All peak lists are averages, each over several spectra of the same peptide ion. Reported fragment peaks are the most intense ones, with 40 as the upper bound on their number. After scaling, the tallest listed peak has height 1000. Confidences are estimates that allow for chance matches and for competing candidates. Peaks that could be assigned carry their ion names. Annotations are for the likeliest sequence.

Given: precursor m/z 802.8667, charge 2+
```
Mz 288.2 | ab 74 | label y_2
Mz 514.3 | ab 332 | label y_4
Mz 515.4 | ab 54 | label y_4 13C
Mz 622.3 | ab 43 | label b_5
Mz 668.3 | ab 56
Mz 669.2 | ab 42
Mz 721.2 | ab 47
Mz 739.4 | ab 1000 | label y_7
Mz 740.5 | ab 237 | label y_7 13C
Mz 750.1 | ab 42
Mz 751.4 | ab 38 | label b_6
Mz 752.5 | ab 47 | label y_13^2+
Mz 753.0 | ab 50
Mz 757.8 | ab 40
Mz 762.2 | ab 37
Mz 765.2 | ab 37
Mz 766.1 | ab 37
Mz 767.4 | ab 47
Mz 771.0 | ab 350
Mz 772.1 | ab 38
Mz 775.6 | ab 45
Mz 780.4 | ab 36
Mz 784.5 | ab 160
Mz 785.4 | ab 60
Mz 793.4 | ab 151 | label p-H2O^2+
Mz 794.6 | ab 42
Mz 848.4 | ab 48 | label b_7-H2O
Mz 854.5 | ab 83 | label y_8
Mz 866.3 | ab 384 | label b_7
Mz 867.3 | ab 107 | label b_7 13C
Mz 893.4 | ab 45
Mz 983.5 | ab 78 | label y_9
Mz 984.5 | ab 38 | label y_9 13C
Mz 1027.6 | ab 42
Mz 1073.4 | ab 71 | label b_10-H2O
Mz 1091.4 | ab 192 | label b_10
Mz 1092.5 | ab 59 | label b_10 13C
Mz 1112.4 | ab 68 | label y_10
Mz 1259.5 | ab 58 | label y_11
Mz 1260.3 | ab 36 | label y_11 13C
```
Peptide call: TPM(ox)FEEDPGAPEIR
ID confidence: 99%
Close rivals: none found
Mods: oxidation on M3 | Calculated monoisotopic mass: 1603.7188 Da | Cleavages seen: 8 of 13 | Taxon: Schizosaccharomyces pombe | Order not shown by the fragments: P2-M3, P8-A10, P11-E12, I13-R14

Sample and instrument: Taxon: Schizosaccharomyces pombe. How were the ions fragmented? By CID. Fragment masses are of low resolution, good to about 0.5 m/z.